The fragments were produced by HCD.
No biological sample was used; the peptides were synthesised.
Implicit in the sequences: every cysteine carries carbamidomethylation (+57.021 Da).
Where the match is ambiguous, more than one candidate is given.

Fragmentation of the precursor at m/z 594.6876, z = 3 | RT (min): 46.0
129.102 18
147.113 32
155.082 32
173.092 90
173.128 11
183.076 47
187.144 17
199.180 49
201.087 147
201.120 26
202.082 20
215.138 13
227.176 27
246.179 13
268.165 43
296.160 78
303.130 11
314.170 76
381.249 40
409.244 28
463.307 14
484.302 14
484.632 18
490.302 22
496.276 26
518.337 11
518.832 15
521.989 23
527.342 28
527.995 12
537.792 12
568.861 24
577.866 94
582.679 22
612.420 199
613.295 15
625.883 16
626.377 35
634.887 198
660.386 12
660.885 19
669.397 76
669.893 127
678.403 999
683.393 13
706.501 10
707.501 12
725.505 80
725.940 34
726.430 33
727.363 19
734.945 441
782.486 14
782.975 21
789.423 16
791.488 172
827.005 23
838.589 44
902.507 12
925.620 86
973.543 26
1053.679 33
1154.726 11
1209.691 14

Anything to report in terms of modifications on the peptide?
The answer is no.

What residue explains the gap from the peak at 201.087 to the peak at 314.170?
Measured gap 113.083 versus residue mass 113.084: a match to leucine or isoleucine (L/I).

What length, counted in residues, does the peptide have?
16 residues.

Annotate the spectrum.
y12²⁺ 678.403 | y13²⁺ 734.945 | y5 612.420 | y11²⁺ 634.887 | y14²⁺ 791.488 | b2 201.087 | y12-NH3²⁺ 669.893 | y10²⁺ 577.866 | a2 173.092 | y8 925.620 | y6 725.505 | b3-H2O 296.160 | b3 314.170 | y12-H2O²⁺ 669.397 | int LL-CO 199.180 | b2-H2O 183.076 | y7 838.589 | y11-NH3²⁺ 626.377 | y13-H2O²⁺ 725.940 | y9 1053.679 | y13-NH3²⁺ 726.430 | y1 147.113 | b4-H2O 409.244 | y9²⁺ 527.342 | int LL 227.176 | b5-H2O 496.276 | y10-H2O²⁺ 568.861 | y15²⁺ 827.005 | y13³⁺ 490.302 | y14-NH3²⁺ 782.975 | int SN 202.082 | y1-H2O 129.102 | y11-H2O²⁺ 625.883 | y9-NH3²⁺ 518.832 | y14-H2O²⁺ 782.486 | y2 246.179 | y14³⁺ 527.995 | y10 1154.726 | int SNT 303.130 | y9-H2O²⁺ 518.337

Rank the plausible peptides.
EALLSNTQSLLPRIVK
Confidence: secure, 99%
Alternative assignments: none